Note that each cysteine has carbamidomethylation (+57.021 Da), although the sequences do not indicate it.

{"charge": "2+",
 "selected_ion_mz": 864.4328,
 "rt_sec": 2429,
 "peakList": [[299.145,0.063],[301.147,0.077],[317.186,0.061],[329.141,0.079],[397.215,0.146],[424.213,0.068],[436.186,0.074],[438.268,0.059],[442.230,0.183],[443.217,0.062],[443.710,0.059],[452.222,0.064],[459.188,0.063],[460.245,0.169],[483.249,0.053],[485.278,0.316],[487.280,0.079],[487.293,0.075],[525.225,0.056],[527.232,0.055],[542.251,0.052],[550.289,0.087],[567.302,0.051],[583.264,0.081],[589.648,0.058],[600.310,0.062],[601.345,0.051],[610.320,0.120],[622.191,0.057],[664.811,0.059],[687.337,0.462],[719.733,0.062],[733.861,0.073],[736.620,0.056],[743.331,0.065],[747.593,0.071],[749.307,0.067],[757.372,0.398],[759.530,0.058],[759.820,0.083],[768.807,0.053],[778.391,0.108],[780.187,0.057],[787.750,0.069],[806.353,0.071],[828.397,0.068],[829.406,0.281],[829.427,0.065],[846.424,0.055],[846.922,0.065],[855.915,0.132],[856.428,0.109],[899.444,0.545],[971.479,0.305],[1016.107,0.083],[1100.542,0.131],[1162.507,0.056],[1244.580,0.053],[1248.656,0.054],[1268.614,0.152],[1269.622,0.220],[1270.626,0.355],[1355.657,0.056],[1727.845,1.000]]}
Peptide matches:
1. TALSSPAEAAAASDPAAAR - 99%
Modifications: none
Precursor mass error: +1.4 ppm
Matched intensity: 56%
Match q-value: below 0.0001
Organism: Bos taurus
Residues the ladder does not order: T1-A2, L3-S4, P6-A7, P15-R19
Fragment annotation: y5 at 485.278, y6 at 600.310, y7 at 687.337, y9 at 829.427, y11 at 971.479, y12 at 1100.542, y14 at 1268.614, y15 at 1355.657, y17++ at 778.391, b5 at 460.245, b8 at 757.372, b9 at 828.397, b10 at 899.444, y12-NH3++ at 542.251, b5-H2O at 442.230, b7-H2O at 610.320, precursor-NH3++ at 855.915, precursor at 1727.845, y14 13C at 1269.622

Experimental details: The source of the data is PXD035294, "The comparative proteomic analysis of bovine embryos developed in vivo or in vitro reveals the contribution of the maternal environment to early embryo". Sample origin: Bos taurus. The study compares the proteome of bovine embryos developed in vivo (recovered from superovulated, inseminated donors) with embryos produced in vitro, to assess the maternal contribution to early development. Pools of 4 grade-1 embryos at five stages (4-6 cell, 8-12 cell, morula, compact morula, blastocyst) were analysed by label-free quantitative nanoLC-MS/MS, with 3-4 pools per origin and stage. Conditions of this sample: material: pool of 4 embryos; time: 8-12 cell stage. The digest was prepared with trypsin. The spectra were recorded on timsTOF.